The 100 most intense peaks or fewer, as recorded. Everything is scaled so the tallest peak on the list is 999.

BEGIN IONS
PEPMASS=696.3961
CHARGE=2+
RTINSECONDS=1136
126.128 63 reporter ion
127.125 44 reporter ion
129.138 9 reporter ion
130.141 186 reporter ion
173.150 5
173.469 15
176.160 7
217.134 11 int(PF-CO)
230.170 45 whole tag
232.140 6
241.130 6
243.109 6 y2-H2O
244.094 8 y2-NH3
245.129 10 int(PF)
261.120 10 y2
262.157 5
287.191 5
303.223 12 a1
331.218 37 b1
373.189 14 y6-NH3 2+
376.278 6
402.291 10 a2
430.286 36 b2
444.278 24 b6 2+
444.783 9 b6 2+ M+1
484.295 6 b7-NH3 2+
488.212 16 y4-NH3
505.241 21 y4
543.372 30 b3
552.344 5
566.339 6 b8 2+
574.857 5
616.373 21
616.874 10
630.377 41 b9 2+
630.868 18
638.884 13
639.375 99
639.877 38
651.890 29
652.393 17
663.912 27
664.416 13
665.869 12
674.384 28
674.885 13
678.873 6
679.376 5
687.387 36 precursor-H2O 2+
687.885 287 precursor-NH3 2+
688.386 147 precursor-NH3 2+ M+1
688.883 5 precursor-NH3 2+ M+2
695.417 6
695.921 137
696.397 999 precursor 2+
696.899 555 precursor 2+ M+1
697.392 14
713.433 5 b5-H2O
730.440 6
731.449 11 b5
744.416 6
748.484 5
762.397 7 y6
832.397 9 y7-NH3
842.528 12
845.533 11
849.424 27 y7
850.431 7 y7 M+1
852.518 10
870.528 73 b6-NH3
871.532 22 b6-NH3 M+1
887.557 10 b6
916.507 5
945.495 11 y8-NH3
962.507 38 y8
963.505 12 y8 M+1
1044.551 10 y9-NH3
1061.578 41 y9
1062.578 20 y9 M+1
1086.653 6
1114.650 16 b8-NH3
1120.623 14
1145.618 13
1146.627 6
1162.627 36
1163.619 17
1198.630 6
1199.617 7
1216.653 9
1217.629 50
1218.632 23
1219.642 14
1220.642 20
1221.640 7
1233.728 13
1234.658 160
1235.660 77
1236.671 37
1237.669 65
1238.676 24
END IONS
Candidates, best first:
* [TMT6plex]-TVLSTRPFQN (confidence 99%)
Mods: a TMT 6/10/11-plex tag on the N-terminus
Theoretical neutral mass: 1390.7772 Da
Intensity explained: 71%
Bond coverage: 8 of 9
Source protein: Uncharacterized protein (CHLRE_10g463370v5, A0A2K3DC16)
Taxon: Chlamydomonas reinhardtii
Cleavage: one end was not made by the enzyme
Order not fixed by the main ion series: P7-F8

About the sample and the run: Species of origin: Chlamydomonas reinhardtii. Digestion protease: trypsin. Peptides were fragmented with HCD and the spectra were recorded on Orbitrap Fusion.